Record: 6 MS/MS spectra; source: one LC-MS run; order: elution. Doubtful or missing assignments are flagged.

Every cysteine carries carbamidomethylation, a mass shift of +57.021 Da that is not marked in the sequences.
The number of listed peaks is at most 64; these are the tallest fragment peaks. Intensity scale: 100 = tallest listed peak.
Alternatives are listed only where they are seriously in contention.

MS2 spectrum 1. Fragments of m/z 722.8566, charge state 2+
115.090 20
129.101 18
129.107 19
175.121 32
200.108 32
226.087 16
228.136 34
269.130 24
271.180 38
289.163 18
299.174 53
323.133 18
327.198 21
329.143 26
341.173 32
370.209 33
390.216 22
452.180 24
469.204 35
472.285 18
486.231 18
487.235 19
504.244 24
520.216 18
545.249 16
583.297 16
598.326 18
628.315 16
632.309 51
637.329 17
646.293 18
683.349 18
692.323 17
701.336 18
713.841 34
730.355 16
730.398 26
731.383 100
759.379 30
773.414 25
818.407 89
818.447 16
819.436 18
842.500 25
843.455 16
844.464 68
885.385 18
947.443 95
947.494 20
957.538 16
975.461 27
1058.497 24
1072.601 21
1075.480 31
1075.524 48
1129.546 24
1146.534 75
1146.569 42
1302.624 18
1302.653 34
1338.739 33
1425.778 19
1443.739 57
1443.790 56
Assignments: none
Proposed peptides: no reliable match

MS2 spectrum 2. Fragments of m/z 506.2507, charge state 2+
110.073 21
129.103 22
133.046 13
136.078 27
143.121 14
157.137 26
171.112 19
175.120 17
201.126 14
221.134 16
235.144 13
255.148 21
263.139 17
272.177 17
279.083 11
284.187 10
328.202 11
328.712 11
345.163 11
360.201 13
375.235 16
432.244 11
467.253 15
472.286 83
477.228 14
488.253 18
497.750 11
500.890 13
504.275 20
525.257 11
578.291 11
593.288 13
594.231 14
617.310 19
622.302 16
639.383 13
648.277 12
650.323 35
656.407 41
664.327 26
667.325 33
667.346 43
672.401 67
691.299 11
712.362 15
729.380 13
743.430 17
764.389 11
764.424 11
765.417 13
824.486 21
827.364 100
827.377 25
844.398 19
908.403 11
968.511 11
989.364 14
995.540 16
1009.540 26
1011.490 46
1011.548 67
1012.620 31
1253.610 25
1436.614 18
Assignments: 175.120 (y1 +R); 375.235 (y3 +IS); 504.275 (y4 +E); 667.346 (y5 +Y); 827.377 (y6 +C); 345.163 (b3 +AIC); 650.323 (y5-NH3); 157.137 (a2); 133.046 (imm C(cam)); 136.078 (imm Y)
Proposed peptides:
- AICYEISR [high, 85%]
Formula: C43H70N12O14S

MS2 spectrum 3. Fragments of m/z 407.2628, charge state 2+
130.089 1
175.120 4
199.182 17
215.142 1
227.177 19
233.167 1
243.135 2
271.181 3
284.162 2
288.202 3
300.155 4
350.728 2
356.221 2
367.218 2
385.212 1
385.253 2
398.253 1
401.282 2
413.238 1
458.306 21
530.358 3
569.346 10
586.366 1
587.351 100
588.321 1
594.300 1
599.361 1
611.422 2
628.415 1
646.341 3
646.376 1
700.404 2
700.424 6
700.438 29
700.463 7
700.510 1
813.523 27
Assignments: 175.120 (y1 +R); 288.202 (y2 +L); 401.282 (y3 +L); 458.306 (y4 +G); 587.351 (y5 +E); 700.438 (y6 +L); 350.728 (y6^2+); 227.177 (b2 +IL); 356.221 (b3 +E); 413.238 (b4 +G); 271.181 (y2-NH3); 569.346 (y5-H2O); 199.182 (a2); 398.253 (precursor-H2O^2+); 813.523 (precursor); 243.135 (int. LE); 300.155 (int. LEG)
Proposed peptides:
- ILEGLLR [high, 90%]
Formula: C37H68N10O10

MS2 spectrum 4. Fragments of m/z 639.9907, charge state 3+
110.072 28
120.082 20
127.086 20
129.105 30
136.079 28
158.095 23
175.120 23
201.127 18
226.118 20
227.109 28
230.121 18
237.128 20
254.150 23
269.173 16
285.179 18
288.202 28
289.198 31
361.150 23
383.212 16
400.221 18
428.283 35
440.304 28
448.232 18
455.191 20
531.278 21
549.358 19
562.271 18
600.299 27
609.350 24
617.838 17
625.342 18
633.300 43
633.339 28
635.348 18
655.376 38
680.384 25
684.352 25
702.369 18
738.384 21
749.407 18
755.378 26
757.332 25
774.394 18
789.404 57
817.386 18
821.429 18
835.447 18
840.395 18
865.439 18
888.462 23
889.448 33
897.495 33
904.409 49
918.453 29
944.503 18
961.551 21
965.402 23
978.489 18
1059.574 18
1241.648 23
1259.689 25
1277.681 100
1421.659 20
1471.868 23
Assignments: none
Proposed peptides: none found

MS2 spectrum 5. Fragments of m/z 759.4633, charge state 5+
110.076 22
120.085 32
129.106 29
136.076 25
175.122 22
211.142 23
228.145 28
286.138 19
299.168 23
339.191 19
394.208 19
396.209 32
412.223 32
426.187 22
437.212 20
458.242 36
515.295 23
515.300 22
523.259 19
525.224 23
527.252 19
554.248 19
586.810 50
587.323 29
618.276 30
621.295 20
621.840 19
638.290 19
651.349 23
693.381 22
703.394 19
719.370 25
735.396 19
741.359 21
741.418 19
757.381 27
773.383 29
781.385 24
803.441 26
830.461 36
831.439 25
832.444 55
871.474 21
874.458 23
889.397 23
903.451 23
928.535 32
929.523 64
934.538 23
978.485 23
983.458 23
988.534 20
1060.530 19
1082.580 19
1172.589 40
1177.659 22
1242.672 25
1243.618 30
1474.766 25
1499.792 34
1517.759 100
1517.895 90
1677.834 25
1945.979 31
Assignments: none
Proposed peptides: no reliable match

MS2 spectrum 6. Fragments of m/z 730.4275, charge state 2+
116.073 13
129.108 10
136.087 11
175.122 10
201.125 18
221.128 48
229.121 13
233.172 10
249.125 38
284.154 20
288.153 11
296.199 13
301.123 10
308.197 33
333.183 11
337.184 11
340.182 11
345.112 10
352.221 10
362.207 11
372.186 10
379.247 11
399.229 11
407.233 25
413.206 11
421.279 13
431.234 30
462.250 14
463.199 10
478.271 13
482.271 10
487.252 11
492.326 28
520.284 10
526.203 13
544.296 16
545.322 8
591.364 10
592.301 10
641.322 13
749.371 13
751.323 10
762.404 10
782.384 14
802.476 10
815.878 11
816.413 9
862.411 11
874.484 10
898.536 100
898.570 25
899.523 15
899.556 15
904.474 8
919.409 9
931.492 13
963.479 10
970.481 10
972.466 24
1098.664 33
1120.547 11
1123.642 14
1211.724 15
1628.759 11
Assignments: 407.233 (y3 +PYK); 478.271 (y4 +A); 591.364 (y5 +I); 898.536 (y8 +PPI); 1098.664 (y10 +SL); 1211.724 (y11 +L); 249.125 (b2 +TF); 362.207 (b3 +L); 431.234 (b4-H2O); 221.128 (a2); 308.197 (int. LPP); 492.326 (int. PPIIA)
Proposed peptides:
- TFLSLPPIIAPYK [moderate, 70%]

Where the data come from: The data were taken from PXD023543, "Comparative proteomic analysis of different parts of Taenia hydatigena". Sample from Taenia hydatigena. enzyme=trypsin. Acquired on TripleTOF 5600.